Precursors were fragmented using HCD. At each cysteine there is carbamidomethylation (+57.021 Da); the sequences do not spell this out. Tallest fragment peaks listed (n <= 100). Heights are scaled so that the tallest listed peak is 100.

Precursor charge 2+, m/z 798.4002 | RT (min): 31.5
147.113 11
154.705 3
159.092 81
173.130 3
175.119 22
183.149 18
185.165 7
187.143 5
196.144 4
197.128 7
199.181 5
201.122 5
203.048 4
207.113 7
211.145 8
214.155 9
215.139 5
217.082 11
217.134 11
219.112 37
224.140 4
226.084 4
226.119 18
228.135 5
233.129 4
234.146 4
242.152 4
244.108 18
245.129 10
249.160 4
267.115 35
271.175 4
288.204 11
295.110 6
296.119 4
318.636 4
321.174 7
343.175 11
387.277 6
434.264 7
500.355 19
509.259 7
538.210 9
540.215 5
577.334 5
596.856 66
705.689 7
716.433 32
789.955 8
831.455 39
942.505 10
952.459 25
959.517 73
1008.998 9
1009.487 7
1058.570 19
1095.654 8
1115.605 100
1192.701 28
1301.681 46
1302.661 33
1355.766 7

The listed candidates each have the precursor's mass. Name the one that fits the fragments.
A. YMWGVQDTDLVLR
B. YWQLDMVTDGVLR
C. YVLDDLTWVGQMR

Answer: A (YMWGVQDTDLVLR). A count of matched b and y ions gives 12 for A, 3 for B and 1 for C.

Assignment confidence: 0.99
Ion assignments:
1115.605  y10
159.092  immonium W
959.517  y8
1301.681  y11
831.455  y7
267.115  a2
716.433  y6
175.119  y1
1058.570  y9
500.355  y4
244.108  int WG
217.082  int DT
288.204  y2
343.175  int WGV
538.210  b4
295.110  b2
387.277  y3
228.135  int VQ
271.175  y2-NH3